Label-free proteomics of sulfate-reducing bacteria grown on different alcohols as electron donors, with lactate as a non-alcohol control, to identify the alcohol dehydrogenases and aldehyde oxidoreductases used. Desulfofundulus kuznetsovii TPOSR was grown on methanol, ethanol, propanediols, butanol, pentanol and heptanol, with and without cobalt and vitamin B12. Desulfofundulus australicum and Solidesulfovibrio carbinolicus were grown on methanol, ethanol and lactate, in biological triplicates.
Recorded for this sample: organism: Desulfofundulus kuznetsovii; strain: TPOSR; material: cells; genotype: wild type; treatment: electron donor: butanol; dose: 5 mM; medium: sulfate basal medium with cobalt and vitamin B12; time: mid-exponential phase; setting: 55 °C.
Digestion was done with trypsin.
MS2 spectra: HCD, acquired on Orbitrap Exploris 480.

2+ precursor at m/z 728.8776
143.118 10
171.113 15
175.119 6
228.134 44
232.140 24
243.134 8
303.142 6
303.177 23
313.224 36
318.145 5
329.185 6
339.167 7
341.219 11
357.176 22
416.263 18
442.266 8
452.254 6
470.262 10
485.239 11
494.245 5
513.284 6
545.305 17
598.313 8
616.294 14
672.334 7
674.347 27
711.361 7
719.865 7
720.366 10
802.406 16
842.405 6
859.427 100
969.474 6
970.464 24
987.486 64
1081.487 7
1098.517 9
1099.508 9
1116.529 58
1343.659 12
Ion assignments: [(175.119, "y1"), (232.140, "y2"), (303.177, "y3"), (416.263, "y4"), (545.305, "y5"), (674.347, "y6"), (802.406, "y7"), (859.427, "y8"), (987.486, "y9"), (494.245, "y9^2"), (1116.529, "y10"), (1343.659, "y13"), (672.334, "y13^2"), (171.113, "b2"), (228.134, "b3"), (341.219, "b4"), (470.262, "b5"), (842.405, "y8-NH3"), (969.474, "y9-H2O"), (970.464, "y9-NH3"), (485.239, "y9-H2O^2"), (1098.517, "y10-H2O"), (1099.508, "y10-NH3"), (452.254, "b5-H2O"), (143.118, "a2"), (313.224, "a4"), (442.266, "a5"), (719.865, "precursor-H2O^2"), (720.366, "precursor-NH3^2"), (243.134, "int(LE)"), (357.176, "int(GGLE)")]
Proposed sequence: IGGLEQGQEELAGR
How sure: near certain
PTMs: none
Elemental formula: C60H101N19O23
Mass error: +6.1 ppm
Intensity explained: 90%
Bond coverage: 13 of 13
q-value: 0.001
Protein: Chromosome partition protein Smc (SAMN02745219_02459, A0A1M6IZG0)
Protein positions: 34-47
Observed mass: 1455.741 Da
Residues the ladder does not order: none